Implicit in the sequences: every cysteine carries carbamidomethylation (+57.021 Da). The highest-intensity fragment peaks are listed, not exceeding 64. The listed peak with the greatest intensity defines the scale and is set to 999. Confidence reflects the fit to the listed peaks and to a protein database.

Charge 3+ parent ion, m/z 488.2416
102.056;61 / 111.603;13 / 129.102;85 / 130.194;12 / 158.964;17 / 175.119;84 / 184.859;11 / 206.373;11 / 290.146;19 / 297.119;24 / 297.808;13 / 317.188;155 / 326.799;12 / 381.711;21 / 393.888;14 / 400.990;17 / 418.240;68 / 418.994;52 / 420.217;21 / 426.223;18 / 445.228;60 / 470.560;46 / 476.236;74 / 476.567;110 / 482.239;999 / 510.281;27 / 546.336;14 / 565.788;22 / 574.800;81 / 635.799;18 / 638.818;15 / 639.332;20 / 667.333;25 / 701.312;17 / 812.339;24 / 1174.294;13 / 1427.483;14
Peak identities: {"175.12": "y1 +R", "290.15": "y2 +D", "418.24": "y3 +K", "546.34": "y4 +K", "317.19": "y5 2+ +S", "381.71": "y6 2+ +E", "510.28": "y8 2+ +KE", "574.80": "y9 2+ +E", "426.22": "y10 3+ +Q", "667.33": "y11 2+ +G", "445.23": "y11 3+", "701.31": "b6", "565.79": "y9-H2O 2+", "297.12": "b3-H2O", "812.34": "b7-H2O", "635.80": "b11-H2O 2+", "102.06": "a1", "482.24": "p-H2O 3+"}
Match: EGQEKEESKKDR
Confidence: 99%
Modifications: none | Chemical formula: C58H99N19O25 | Calculated monoisotopic mass: 1461.7059 Da | Precursor mass error: -2.0 ppm | Intensity explained: 75% | Bonds covered: 10 of 11 | Protein: 26S proteasome non-ATPase regulatory subunit 7 (PSMD7, P51665) | Residues: 289-300 | Species: Homo sapiens | Precursor neutral mass: 1461.703 Da | Order not shown by the fragments: K5-E6

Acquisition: Sample species: Homo sapiens. Sample details: material: glioblastoma cell line cells. The data were collected using HCD fragmentation.